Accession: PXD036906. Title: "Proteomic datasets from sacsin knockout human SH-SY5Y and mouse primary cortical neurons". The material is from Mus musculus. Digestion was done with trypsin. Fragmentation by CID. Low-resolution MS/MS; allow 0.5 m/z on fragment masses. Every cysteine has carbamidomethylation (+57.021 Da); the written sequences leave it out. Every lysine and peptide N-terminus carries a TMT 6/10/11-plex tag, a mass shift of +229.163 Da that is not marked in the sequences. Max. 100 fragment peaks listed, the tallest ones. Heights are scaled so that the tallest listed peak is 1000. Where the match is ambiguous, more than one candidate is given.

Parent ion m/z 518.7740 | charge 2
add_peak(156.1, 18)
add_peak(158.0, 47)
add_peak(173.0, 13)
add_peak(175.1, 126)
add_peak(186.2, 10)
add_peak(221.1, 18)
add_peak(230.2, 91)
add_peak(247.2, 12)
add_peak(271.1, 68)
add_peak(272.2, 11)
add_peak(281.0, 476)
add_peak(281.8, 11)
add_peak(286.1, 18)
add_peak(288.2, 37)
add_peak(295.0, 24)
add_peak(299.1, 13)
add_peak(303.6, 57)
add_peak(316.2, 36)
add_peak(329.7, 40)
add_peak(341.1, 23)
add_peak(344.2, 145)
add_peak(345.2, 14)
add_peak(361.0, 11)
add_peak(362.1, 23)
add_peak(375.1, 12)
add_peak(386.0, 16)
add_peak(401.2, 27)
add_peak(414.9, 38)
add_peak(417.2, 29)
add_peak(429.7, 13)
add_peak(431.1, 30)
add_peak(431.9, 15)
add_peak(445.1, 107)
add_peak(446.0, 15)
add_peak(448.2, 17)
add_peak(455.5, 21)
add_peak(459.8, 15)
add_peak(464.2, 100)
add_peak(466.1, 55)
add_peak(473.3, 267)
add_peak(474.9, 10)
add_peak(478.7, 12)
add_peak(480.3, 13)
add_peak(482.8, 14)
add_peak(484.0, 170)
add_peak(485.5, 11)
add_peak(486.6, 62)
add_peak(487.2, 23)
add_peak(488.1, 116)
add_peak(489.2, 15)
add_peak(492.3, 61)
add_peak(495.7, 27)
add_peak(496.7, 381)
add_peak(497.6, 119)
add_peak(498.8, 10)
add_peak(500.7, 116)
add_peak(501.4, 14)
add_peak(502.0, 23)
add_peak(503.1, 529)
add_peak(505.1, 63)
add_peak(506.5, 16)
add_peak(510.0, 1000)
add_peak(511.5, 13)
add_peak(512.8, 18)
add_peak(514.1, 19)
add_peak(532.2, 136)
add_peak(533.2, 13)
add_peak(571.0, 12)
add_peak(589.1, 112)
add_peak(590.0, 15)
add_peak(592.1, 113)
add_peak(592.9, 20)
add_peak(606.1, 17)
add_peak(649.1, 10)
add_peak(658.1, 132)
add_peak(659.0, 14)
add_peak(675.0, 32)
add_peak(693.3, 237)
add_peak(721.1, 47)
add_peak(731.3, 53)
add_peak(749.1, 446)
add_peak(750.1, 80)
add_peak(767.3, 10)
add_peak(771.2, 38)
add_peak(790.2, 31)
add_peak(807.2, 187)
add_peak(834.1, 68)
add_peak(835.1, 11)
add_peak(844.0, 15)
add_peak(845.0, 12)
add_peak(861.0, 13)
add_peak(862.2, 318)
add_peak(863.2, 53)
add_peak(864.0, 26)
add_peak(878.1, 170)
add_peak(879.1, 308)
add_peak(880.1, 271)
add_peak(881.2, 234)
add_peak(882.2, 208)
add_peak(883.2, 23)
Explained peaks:
175.1	y1 +R
288.2	y2 +L
505.1	y4 +GC
592.1	y5 +S
693.3	y6 +T
344.2	b1 +N
445.1	b2 +T
532.2	b3 +S
589.1	b4 +G
749.1	b5 +C
862.2	b6 +L
158.0	y1-NH3
271.1	y2-NH3
431.1	y3-NH3
488.1	y4-NH3
731.3	b5-H2O
316.2	a1
417.2	a2
510.0	precursor-H2O^2
446.0	b2 iso1
489.2	y4-NH3 iso1
533.2	b3 iso1
590.0	b4 iso1
592.9	y5 iso1
750.1	b5 iso1
863.2	b6 iso1
Candidate: NTSGCLR
Reliability: 99%
Modifications: only the fixed ones
Theoretical neutral mass: 1035.5334 Da
Error: +0.0 ppm
Share of listed intensity explained: 41%
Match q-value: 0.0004
Protein match: Splicing regulator ARVCF (Arvcf, P98203)
Protein positions: 523-529
Protein's organism: Mus musculus
Order not fixed by the main ion series: none